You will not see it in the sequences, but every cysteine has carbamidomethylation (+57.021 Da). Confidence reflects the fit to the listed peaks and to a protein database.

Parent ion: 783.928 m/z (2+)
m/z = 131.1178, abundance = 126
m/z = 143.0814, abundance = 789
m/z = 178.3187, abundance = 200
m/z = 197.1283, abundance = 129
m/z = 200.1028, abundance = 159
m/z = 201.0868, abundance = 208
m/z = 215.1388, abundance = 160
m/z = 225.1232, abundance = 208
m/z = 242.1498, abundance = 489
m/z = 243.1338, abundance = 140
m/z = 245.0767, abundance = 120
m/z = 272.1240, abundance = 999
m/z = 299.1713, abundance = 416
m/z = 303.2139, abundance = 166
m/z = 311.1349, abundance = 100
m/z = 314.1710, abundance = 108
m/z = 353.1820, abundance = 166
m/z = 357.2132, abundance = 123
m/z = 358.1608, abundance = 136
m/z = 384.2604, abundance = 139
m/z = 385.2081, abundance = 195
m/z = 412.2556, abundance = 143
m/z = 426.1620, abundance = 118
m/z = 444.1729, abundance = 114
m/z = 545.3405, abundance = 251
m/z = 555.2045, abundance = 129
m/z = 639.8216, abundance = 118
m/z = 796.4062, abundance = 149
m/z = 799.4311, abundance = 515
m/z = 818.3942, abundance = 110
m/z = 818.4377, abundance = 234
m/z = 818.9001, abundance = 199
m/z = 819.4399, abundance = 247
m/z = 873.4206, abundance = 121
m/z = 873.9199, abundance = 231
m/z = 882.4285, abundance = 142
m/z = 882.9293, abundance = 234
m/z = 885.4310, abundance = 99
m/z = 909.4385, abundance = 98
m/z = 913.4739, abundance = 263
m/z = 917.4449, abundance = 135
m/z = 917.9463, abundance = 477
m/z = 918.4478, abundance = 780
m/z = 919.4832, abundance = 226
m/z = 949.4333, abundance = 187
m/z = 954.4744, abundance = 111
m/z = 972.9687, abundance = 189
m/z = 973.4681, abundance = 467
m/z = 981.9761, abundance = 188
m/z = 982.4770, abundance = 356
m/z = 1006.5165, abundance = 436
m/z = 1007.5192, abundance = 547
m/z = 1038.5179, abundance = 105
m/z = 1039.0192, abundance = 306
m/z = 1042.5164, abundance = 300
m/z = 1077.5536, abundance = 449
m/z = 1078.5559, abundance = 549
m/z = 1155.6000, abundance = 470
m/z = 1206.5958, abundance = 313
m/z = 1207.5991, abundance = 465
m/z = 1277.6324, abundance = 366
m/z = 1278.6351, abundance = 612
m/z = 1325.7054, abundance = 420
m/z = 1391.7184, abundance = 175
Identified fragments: 799.4311 (y7) | 913.4739 (y8) | 1042.5164 (y9) | 1155.6000 (y10) | 1325.7054 (y12) | 242.1498 (b2) | 299.1713 (b3) | 412.2556 (b4) | 225.1232 (b2-NH3) | 919.4832 (b9-NH3) | 384.2604 (a4)
Best match: IQGILENPANIQEK (good, 90%)
PTMs: none
Elemental formula: C68H115N19O23
Cleavages seen: 6 of 13
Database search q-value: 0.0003
Precursor neutral mass: 1565.841 Da
Probably mixed in: AAELQAQDELAEASTGTDLERK [z=3] - 143.0814 (b2) | 272.1240 (b3) | 303.2139 (y2) | 385.2081 (b4) | 545.3405 (y4) | 818.4377 (y7) | 1006.5165 (y9) | 1077.5536 (y10) | 1206.5958 (y11) | 1277.6324 (y12)

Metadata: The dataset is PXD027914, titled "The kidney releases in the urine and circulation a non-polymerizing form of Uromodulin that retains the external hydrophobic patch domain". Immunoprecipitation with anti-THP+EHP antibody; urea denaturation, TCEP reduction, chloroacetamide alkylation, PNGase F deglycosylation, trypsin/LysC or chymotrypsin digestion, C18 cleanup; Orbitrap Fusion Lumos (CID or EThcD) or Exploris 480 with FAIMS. Recorded for this sample: organism: Homo sapiens; method: Orbitrap Fusion Lumos, trypsin digest, EThcD. Digestion of the proteins employed trypsin. The fragmentation method was HCD.